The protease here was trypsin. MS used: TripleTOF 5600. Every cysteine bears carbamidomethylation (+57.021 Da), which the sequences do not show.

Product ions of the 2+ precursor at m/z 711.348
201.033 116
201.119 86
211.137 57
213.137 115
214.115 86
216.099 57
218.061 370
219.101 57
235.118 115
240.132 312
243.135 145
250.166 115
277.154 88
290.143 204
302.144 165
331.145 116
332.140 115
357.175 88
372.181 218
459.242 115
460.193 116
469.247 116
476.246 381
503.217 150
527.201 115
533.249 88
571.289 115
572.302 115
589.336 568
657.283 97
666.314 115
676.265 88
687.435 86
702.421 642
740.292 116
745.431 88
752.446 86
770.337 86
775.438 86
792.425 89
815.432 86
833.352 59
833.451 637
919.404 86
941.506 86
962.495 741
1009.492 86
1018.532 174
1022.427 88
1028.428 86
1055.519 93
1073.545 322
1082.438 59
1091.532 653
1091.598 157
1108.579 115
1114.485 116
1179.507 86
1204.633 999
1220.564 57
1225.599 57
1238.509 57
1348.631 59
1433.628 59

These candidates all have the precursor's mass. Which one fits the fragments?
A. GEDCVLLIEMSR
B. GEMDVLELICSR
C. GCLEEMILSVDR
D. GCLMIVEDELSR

Candidate C, GCLEEMILSVDR. b and y ions matched to peaks: 0 for A, 0 for B, 12 for C and 4 for D.

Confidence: 90%
Ions assigned: 290.143: y2 | 476.246: y4 | 589.336: y5 | 702.421: y6 | 833.451: y7 | 962.495: y8 | 1091.532: y9 | 1204.633: y10 | 218.061: b2 | 331.145: b3 | 460.193: b4 | 833.352: b7 | 372.181: y3-NH3 | 572.302: y5-NH3 | 815.432: y7-H2O | 1073.545: y9-H2O | 243.135: internal LE | 503.217: internal LEEM